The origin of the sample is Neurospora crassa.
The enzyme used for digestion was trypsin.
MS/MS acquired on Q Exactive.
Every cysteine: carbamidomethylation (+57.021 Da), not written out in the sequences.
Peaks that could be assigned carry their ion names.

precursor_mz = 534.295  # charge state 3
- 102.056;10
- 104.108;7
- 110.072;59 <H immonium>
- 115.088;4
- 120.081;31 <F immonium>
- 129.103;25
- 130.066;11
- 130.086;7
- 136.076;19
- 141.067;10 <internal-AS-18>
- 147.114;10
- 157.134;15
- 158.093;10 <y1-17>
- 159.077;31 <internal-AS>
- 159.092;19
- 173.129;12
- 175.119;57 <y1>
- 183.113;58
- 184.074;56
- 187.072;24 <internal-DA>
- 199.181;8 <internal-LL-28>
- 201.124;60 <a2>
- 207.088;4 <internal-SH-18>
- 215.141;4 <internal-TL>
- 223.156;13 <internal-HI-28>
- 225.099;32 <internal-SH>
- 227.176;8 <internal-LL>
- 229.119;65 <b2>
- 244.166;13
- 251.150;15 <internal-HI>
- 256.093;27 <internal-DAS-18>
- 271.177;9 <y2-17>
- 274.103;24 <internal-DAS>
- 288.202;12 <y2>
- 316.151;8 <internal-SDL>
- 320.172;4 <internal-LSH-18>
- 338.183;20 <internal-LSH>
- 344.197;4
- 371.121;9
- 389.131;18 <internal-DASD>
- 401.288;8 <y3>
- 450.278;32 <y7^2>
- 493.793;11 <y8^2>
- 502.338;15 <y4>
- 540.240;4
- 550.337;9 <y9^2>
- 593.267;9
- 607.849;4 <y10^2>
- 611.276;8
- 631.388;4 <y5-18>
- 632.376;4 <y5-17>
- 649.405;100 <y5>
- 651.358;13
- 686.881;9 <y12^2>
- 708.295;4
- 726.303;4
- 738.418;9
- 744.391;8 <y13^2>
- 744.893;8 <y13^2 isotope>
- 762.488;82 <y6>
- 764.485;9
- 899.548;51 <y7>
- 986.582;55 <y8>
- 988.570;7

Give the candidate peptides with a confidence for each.
1) LDASDLSHIFTLLR (very high)

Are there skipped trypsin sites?
Missed cleavages: none.

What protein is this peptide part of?
ER transporter 6TM N-terminal domain-containing protein (NCU09157, Q7S358), residues 406 to 419.

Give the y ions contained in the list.
y1, y2, y3, y4, y5, y6, y7, y8, y9, y10, y12 and y13.